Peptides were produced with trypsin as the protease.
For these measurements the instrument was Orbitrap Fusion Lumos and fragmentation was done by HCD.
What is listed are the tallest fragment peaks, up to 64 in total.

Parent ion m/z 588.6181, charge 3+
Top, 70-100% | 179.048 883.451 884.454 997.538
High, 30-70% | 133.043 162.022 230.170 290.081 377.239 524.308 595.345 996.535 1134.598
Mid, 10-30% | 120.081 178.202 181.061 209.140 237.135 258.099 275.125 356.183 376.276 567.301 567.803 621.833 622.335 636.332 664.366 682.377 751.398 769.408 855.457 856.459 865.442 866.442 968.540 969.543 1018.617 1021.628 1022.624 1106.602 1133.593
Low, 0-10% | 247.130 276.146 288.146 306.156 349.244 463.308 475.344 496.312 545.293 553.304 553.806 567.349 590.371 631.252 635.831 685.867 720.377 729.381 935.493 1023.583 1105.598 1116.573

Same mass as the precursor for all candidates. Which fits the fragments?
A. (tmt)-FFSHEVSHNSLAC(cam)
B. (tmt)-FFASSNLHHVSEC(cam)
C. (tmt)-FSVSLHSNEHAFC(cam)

Answer B: (tmt)-FFASSNLHHVSEC(cam). Per candidate, the matched b and y ions number 3 for A, 12 for B and 2 for C.

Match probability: 99%
Peak labels:
120.08: imm. F
133.04: imm. C(cam)
179.05: y1
209.14: internal-HV-28
230.17: intact tag
237.14: internal-HV
247.13: internal-HH-28
275.13: internal-HH
290.08: y2-18
349.24: a1
377.24: b1
496.31: a2
524.31: b2
567.30: b8^2
567.35: a3
595.35: b3
631.25: y5
635.83: b9^2
664.37: b4-18
682.38: b4
751.40: b5-18
769.41: b5
855.46: a6
856.46: a6+i
865.44: b6-18
866.44: b6-18+i
883.45: b6
968.54: a7
996.54: b7
1105.60: a8
1116.57: b8-17
1133.59: b8